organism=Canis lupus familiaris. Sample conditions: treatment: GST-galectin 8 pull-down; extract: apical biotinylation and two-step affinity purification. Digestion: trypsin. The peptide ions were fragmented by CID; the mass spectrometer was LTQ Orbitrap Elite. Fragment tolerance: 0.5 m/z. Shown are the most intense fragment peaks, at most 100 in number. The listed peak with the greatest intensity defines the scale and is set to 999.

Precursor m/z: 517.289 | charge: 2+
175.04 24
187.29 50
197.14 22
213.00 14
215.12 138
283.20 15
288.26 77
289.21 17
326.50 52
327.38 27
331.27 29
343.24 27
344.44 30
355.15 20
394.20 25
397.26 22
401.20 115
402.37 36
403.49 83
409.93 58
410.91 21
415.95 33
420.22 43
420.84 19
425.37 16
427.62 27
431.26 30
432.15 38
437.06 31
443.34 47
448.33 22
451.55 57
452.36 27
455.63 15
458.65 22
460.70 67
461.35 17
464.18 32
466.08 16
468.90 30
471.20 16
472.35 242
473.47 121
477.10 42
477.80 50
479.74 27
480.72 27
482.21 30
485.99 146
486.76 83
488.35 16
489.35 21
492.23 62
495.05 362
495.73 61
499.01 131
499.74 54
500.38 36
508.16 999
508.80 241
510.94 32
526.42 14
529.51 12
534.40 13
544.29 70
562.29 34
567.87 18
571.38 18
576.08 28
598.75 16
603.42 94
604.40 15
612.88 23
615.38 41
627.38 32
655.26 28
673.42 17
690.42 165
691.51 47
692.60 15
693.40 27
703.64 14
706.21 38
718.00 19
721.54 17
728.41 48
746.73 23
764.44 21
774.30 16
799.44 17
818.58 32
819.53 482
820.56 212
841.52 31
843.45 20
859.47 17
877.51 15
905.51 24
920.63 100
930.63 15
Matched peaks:
| m/z | ion |
|---|---|
| 288.26 | y2 |
| 401.20 | y3 |
| 472.35 | y4 |
| 603.42 | y5 |
| 690.42 | y6 |
| 819.53 | y7 |
| 920.63 | y8 |
| 215.12 | b2 |
| 431.26 | b4 |
| 562.29 | b5 |
| 197.14 | b2-H2O |
| 544.29 | b5-H2O |
| 615.38 | b6-H2O |
| 728.41 | b7-H2O |
| 841.52 | b8-H2O |
| 508.16 | precursor-H2O++ |
| 402.37 | y3 isotope |
| 604.40 | y5 isotope |
| 691.51 | y6 isotope |
| 820.56 | y7 isotope |
Peptide candidates:
1. LTQ[+0.9840]SMAIIR (0.99)
Modifications: deamidation on Q3; Explained intensity: 49%; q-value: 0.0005; Source protein: Glutathione S-transferase class-mu 26 kDa isozyme (P08515); Organism: Schistosoma japonicum; Neutral mass: 1032.563 Da; Residues the ladder does not order: I8-R9